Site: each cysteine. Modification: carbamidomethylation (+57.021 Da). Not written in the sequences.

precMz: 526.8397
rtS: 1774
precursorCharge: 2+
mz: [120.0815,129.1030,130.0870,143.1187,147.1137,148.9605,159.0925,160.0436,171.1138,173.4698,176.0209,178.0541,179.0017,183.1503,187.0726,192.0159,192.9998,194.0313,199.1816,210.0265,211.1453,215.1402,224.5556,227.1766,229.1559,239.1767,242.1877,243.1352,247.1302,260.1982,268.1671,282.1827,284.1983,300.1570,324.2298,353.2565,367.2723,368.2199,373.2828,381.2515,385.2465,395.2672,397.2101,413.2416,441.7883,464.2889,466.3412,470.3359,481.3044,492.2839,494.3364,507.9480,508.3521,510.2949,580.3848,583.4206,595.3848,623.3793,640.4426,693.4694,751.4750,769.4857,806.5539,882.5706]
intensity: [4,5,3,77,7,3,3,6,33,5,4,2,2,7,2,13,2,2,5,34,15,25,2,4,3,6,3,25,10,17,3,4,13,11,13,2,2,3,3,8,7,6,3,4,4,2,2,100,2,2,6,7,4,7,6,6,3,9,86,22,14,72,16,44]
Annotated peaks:
147.1137: y1 +K
260.1982: y2 +I
373.2828: y3 +I
470.3359: y4 +P
583.4206: y5 +I
640.4426: y6 +G
769.4857: y7 +E
385.2465: y7(2+)
882.5706: y8 +L
441.7883: y8(2+)
171.1138: b2 +GI
284.1983: b3 +L
413.2416: b4 +E
129.1030: y1-H2O
130.0870: y1-NH3
242.1877: y2-H2O
751.4750: y7-H2O
143.1187: a2
183.1503: int IP-CO
187.0726: int EG
199.1816: int IL-CO
211.1453: int IP
215.1402: int LE-CO
227.1766: int IL
243.1352: int LE
268.1671: int GIP
300.1570: int LEG
324.2298: int IPI
381.2515: int GIPI
397.2101: int EGIP
Likeliest peptide: GILEGIPIIK
Probability: 99%
Mods: none | Chemical formula: C50H89N11O13 | Bond coverage: 8 of 9 | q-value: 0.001 | From protein: Putative aspartate transaminase (KsCSTR_47660, A0A6G7GXV2) | Protein positions: 279-288 | Organism: Kuenenia stuttgartiensis | Measured neutral mass: 1051.665 Da | Specificity: one end was not made by the enzyme | Order not fixed by the main ion series: G1-I2

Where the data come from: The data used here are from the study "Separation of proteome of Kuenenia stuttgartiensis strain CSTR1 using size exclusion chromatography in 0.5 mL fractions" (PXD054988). Derived from Candidatus Kuenenia stuttgartensis. Sample details: run type: fraction series; strain: CSTR1; material: cell extract; extract: size exclusion fraction F3 (0.5 mL); fraction: F3. Proteins were subjected to digestion with trypsin. Fragmentation was carried out by HCD, with Orbitrap Fusion as the instrument.